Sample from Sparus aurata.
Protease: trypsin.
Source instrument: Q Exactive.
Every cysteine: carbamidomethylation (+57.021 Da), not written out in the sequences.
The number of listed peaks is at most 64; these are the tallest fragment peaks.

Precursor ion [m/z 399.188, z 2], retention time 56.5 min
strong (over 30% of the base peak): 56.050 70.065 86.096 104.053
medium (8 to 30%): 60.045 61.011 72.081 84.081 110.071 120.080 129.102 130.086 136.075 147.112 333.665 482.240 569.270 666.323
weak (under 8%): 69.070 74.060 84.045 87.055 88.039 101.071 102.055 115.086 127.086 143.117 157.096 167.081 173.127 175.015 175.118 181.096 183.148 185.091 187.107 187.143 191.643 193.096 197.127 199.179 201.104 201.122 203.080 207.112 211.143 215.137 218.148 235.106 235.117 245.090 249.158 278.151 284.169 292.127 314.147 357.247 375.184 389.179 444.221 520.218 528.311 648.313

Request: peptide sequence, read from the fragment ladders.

The precursor at m/z 399.188, charge 2+, has a neutral mass of 796.361 Da.

y-ion ladder, read starting at the C-terminus, from H2O plus a proton (19.018):
y1 147.112: +128.094 = K
y2 278.151: +131.039 = M
y4 482.240: +204.089 = a gap consistent with F + G
y5 569.270: +87.030 = S
y6 666.323: +97.053 = P
The whole peptide (MH+) lies 131.05 above the last y ion, matching M

Result: MPS[gap 204.089]MK, incomplete where a mass is shown.

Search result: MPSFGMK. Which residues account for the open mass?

204.089 Da is FG, whose residues add up to 204.090.
Whole peptide: calculated 796.361 Da, measured 796.361.

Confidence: very high, 99%
Explained peaks:
y1	147.112
y2	278.151
y4	482.240
y5	569.270
y6	666.323
y6^2+	333.665
b5	520.218
y1-H2O	129.102
y1-NH3	130.086
y6-H2O	648.313
a2	201.104
internal PS-CO	157.096
internal PS-H2O	167.081
internal PS	185.091
internal SF-CO	207.112
internal SF	235.106
internal SFG	292.127
internal PSFG	389.179
S immonium	60.045
P immonium	70.065
K-NH3 immonium	84.081
M immonium	104.053
F immonium	120.080